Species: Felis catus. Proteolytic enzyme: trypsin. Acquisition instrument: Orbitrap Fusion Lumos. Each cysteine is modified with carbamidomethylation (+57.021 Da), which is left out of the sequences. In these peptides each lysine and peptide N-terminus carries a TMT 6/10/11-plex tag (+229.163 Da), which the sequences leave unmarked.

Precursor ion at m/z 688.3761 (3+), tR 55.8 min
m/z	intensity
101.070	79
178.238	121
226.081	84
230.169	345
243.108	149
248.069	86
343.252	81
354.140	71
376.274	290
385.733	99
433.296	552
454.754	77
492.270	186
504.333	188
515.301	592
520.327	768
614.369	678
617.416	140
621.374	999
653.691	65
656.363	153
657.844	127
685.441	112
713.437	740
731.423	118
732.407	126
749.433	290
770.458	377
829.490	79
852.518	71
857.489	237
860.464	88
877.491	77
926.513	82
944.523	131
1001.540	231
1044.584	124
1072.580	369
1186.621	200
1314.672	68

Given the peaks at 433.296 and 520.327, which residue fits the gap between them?
With a residue mass of 87.032, serine (S) matches the gap of 87.031.

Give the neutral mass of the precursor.
Subtract 1.00728 from the m/z and multiply the result by 3: 2062.106 Da.

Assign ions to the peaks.
imm(Q) 101.070
intact tag 230.169
internal NQ 243.108
b1 343.252
y1 376.274
y2 433.296
b3 515.301
y3 520.327
b4 614.369
y4 621.374
a5 685.441
b5 713.437
y5-H2O 731.423
y5-NH3 732.407
y5 749.433
b6 770.458
a7 829.490
b7 857.489
y6-NH3 860.464
y6 877.491
b8-H2O 926.513
b8 944.523
b9 1001.540
a10 1044.584
b10 1072.580
b11 1186.621
b12 1314.672

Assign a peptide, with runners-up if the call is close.
IGDVVGSSGANQQTSGK
Posterior probability: 0.99

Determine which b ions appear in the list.
b1, b3, b4, b5, b6, b7, b8, b9, b10, b11 and b12.